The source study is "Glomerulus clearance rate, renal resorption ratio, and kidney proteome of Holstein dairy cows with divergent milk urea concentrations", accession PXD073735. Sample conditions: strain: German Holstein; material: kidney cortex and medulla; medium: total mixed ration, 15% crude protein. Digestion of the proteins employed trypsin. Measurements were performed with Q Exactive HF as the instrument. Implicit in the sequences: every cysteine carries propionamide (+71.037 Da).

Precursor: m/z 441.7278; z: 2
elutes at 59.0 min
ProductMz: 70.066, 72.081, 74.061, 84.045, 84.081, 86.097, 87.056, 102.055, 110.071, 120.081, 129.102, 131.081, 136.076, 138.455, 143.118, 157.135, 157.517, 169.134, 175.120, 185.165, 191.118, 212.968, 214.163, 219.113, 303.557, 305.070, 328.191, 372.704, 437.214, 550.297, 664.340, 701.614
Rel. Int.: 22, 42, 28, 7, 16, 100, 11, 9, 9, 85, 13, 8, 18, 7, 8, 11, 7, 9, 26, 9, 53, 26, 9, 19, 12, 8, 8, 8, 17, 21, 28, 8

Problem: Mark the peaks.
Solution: 175.120 (y1 +R) | 437.214 (y3 +FD) | 550.297 (y4 +I) | 664.340 (y5 +N) | 219.113 (b2 +AF) | 191.118 (a2) | 86.097 (immonium L/I) | 87.056 (immonium N) | 120.081 (immonium F)

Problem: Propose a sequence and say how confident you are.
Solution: AFNIFDR
Match confidence: strong

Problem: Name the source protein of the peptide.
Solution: Arginine-hydroxylase NDUFAF5, mitochondrial (C13H20ORF7, Q0IIB7), residues 43 to 49; number of other genes with the same peptide: 1.

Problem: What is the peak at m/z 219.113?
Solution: Peak m/z 219.113 -> b2: the first 2 residues (AF), charge 1+.

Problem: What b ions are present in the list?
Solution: b2.

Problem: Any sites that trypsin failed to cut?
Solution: Count: 0.